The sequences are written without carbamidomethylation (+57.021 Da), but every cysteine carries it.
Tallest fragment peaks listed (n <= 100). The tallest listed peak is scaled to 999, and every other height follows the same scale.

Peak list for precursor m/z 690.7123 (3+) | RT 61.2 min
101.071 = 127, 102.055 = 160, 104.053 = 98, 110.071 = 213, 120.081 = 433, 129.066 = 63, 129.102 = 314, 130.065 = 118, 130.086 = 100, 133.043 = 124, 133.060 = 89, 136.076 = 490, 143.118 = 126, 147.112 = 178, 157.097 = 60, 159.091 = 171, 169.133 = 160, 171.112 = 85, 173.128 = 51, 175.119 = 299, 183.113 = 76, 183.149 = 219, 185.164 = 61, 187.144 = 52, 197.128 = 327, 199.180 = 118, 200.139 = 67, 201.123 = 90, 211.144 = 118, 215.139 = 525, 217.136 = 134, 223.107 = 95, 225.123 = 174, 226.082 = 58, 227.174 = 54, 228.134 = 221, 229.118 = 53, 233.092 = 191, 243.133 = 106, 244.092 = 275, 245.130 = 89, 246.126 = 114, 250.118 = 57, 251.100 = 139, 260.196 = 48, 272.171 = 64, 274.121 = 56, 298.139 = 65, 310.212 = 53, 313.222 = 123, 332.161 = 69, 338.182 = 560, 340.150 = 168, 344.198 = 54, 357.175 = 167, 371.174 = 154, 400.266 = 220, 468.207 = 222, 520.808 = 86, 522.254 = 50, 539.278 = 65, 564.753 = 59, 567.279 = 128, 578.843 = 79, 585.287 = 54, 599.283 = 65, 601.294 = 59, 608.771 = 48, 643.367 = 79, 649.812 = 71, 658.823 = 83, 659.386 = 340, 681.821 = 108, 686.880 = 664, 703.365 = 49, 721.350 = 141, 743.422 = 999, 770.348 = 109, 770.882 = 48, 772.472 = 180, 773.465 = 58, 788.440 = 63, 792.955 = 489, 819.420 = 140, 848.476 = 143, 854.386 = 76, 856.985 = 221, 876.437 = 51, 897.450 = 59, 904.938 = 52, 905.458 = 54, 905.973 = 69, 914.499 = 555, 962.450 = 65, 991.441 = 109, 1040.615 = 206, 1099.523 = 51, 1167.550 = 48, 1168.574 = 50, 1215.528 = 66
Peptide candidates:
1) ELDQVISERDILGSQLVR, probability 99%
Chemical formula: C88H152N26O31 | Calculated mass: 2069.1117 Da | Mass error: +1.6 ppm | Matched intensity: 39% | Protein: Cilia- and flagella-associated protein 58 (CFAP58, Q5T655) | Location: 602-619 | Neutral mass: 2069.115 Da | Residues the ladder does not order: E1-L2, R9-I11, G13-V17
Ions assigned: 101.071 -> immonium Q; 102.055 -> a1; 175.119 -> y1; 215.139 -> a2; 225.123 -> b2-H2O; 243.133 -> b2; 340.150 -> b3-H2O; 357.175 -> int. LDQ; 468.207 -> b4-H2O; 567.279 -> b5-H2O; 578.843 -> y10(2+); 585.287 -> b5; 643.367 -> y11(2+); 659.386 -> y6; 686.880 -> y12(2+); 743.422 -> y13(2+); 772.472 -> y7; 792.955 -> y14(2+); 848.476 -> y15-NH3(2+); 856.985 -> y15(2+); 914.499 -> y16(2+)

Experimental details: The biological material was derived from Homo sapiens. Sample conditions: material: ejaculated spermatozoa. Digested with trypsin. Fragmentation mode: HCD.